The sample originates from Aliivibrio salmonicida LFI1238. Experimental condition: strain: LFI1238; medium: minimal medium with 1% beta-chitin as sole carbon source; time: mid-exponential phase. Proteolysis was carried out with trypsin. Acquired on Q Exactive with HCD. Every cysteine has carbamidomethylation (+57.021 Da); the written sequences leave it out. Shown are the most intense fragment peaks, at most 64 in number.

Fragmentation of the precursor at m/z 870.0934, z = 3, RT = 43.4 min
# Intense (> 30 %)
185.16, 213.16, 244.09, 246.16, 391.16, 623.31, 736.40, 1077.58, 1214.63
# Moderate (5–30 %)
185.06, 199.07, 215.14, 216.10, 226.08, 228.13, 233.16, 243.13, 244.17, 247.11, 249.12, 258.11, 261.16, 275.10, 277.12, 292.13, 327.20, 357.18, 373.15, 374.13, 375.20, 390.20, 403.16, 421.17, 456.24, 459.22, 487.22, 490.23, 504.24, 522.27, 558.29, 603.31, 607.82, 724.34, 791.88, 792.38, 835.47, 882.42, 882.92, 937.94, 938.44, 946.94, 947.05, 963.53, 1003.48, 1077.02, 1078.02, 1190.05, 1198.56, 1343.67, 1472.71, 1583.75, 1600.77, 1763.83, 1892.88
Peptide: VINEFIEYQEEHNQVLTFEAR
Posterior probability: 0.99
Also possible: none
Modifications: none; Theoretical neutral mass: 2607.2605 Da; Precursor error: -0.8 ppm; Share of listed intensity explained: 91%; Bond coverage: 18 of 20; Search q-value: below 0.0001; Protein: Methyl-accepting chemotaxis protein (VSAL_I1636, B6EMD7); Position in protein: 166-186; Organism: Aliivibrio salmonicida; Order not shown by the fragments: V1-I2, A20-R21
Marked peaks:
ion	m/z
a2	185.16
b2	213.16
internal-LT	215.14
internal-NE-CO	216.10
internal-NE-H2O	226.08
internal-IN	228.13
internal-FI-CO	233.16
internal-IE	243.13
internal-NE	244.09
y2	246.16
internal-TF	249.12
internal-QE	258.11
internal-FI	261.16
internal-EF	277.12
internal-YQ	292.13
b3	327.20
internal-INE	357.18
internal-NEF-H2O	373.15
y3	375.20
internal-EFI	390.20
internal-NEF	391.16
internal-EYQ-H2O	403.16
internal-EYQ	421.17
b4	456.24
internal-INEF	504.24
y4	522.27
b5	603.31
y10 2+	607.82
y5	623.31
y6	736.40
y13-H2O 2+	791.88
y13-NH3 2+	792.38
y7	835.47
y14 2+	882.42
y14 2+ iso1	882.92
y15-H2O 2+	937.94
y15-NH3 2+	938.44
y15 2+	946.94
y8	963.53
y16 2+	1003.48
y17 2+	1077.02
y9	1077.58
y19-NH3 2+	1190.05
y19 2+	1198.56
y10	1214.63
y11	1343.67
y12	1472.71
y13-NH3	1583.75
y13	1600.77
y14	1763.83
y15	1892.88